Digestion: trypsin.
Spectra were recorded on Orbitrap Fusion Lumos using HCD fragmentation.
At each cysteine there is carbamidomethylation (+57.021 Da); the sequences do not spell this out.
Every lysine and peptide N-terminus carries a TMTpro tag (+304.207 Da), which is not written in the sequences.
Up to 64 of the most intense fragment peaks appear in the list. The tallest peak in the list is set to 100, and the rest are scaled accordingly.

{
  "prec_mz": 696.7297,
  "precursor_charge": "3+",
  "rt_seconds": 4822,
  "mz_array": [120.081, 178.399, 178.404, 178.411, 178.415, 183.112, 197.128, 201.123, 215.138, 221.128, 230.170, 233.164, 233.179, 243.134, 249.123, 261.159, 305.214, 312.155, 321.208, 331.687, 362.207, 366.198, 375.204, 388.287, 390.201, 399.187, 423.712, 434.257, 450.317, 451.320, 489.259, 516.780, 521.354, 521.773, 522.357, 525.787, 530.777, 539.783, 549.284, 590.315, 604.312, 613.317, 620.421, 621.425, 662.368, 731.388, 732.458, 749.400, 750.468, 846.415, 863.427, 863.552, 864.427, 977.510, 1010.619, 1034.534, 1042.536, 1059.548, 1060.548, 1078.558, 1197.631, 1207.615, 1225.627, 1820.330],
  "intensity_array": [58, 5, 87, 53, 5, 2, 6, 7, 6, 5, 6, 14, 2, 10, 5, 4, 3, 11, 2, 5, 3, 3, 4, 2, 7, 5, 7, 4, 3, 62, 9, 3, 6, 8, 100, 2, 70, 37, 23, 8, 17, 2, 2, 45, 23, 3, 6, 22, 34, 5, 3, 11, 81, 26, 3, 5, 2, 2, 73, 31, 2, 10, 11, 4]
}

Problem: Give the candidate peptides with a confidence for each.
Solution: EDLSDLTFLEVAK, very strong, 99%

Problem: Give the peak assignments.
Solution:
120.08 → immonium F
183.11 → int. LS-H2O
197.13 → int. LT-H2O
201.12 → int. LS
215.14 → int. LT
221.13 → int. TF-CO
233.16 → int. FL-CO
243.13 → int. LE
249.12 → int. TF
261.16 → int. FL
305.21 → tag ion
362.21 → int. LTF
390.20 → int. FLE
434.26 → b1
451.32 → y1
522.36 → y2
549.28 → b2
621.43 → y3
662.37 → b3
731.39 → b4-H2O
732.46 → y4-H2O
749.40 → b4
750.47 → y4
846.42 → b5-H2O
863.55 → y5
864.43 → b5
977.51 → b6
1010.62 → y6
1060.55 → b7-H2O
1078.56 → b7
1197.63 → a8
1207.62 → b8-H2O
1225.63 → b8